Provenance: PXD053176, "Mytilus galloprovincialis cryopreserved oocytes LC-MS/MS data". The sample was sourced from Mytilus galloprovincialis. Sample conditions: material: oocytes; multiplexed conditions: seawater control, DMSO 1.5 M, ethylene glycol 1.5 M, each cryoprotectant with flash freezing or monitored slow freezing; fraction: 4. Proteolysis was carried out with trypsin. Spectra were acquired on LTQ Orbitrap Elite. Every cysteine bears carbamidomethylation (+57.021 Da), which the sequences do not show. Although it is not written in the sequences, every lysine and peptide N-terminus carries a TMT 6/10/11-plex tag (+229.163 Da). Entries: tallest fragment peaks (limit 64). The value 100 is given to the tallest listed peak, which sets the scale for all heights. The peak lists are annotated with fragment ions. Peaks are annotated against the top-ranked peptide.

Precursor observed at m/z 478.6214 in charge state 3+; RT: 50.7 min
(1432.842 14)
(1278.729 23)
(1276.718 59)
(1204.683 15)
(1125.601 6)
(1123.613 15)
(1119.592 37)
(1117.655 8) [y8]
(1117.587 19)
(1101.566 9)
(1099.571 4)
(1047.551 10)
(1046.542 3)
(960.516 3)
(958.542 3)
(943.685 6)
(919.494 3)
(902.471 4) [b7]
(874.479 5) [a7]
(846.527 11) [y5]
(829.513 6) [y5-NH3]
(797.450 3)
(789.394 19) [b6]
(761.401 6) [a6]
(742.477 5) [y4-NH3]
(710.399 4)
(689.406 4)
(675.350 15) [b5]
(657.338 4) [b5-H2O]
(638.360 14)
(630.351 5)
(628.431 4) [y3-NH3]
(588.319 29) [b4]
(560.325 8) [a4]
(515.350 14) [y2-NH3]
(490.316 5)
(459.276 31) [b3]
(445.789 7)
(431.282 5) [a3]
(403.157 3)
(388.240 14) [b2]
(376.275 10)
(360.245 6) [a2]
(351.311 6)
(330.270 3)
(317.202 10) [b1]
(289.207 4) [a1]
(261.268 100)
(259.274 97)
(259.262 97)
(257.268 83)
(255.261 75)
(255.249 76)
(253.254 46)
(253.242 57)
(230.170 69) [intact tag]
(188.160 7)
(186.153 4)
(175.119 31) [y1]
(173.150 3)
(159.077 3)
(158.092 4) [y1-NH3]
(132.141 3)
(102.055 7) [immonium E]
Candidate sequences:
  SAAESNLKR | 0.99
Error: +1.4 ppm
Intensity explained: 25%
Bond coverage: 8 of 8
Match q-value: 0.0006
Order not fixed by the main ion series: none